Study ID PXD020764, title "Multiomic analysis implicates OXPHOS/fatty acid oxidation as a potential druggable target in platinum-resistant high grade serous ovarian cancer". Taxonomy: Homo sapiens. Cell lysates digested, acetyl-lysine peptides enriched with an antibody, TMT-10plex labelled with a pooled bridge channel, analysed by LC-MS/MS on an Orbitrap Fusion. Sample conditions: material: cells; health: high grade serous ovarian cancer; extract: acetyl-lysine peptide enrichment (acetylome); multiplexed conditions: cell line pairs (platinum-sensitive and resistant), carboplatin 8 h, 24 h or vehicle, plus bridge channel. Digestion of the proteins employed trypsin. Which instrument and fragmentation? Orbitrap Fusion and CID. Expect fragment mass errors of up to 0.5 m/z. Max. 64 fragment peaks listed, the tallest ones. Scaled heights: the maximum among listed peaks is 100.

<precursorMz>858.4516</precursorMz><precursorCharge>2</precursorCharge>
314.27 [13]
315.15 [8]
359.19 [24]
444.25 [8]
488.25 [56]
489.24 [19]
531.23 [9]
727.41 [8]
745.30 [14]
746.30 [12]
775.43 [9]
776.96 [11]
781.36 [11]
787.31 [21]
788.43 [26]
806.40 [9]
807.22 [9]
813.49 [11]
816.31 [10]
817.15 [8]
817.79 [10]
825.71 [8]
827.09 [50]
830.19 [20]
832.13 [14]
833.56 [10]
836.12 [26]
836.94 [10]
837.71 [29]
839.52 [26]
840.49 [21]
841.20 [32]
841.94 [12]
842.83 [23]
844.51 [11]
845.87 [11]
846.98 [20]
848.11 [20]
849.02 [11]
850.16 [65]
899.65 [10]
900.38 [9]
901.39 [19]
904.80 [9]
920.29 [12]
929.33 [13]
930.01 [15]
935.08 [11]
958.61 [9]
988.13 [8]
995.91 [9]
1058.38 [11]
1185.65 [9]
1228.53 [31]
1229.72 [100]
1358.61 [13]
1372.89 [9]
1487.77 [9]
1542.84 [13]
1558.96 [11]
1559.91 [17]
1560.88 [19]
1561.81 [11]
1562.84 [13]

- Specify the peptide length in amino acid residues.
  Number of residues: 13.

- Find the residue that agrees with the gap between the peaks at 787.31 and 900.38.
  That is a gap of 113.07, so it matches leucine or isoleucine (L/I) (residue mass 113.08).

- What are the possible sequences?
  (+229.16)-EEPC(+57.02)ALGAQSVK(+42.01)R
Confidence in the match: 99%

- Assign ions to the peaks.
  b1 at 359.19 | y3 at 444.25 | b2 at 488.25 | b2 13C at 489.24 | y4 at 531.23 | b4-H2O at 727.41 | b4 at 745.30 | y7 at 787.31 | a5 at 788.43 | b5 at 816.31 | y8 at 900.38 | b6 at 929.33 | b9 at 1185.65 | y11 at 1228.53